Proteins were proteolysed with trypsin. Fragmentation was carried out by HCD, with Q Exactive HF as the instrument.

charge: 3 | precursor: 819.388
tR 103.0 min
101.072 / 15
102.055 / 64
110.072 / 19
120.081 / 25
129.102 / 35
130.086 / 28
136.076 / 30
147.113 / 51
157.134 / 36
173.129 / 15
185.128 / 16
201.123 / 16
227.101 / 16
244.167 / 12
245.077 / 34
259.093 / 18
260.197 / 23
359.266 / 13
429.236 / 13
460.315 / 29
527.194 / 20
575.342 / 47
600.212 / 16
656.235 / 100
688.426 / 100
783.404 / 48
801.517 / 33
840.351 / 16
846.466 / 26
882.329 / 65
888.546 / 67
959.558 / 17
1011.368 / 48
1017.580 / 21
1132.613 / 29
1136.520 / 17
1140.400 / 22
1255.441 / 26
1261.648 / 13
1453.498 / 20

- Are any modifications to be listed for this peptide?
  Negative.

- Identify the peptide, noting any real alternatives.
  - AIPPGCGDEPEEEDESILDTVIK - 99%

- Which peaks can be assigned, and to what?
  102.06 [imm. E] | 129.10 [y1-H2O] | 130.09 [y1-NH3] | 147.11 [y1] | 157.13 [a2] | 173.13 [SI-CO internal] | 185.13 [b2] | 201.12 [SI internal] | 227.10 [EP internal] | 245.08 [DE internal] | 259.09 [EE internal] | 260.20 [y2] | 359.27 [y3] | 429.24 [SILD internal] | 460.32 [y4] | 527.19 [PPGCGD internal] | 575.34 [y5] | 688.43 [y6] | 801.52 [y7] | 840.35 [b9] | 888.55 [y8] | 1017.58 [y9] | 1132.61 [y10] | 1136.52 [y21++] | 1261.65 [y11]

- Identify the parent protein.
  Complexin-1 (Cplx1, P63040), residues 100 to 122.

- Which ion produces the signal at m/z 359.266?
  Identity of m/z 359.266: y3 - the last 3 residues (VIK), charge 1+.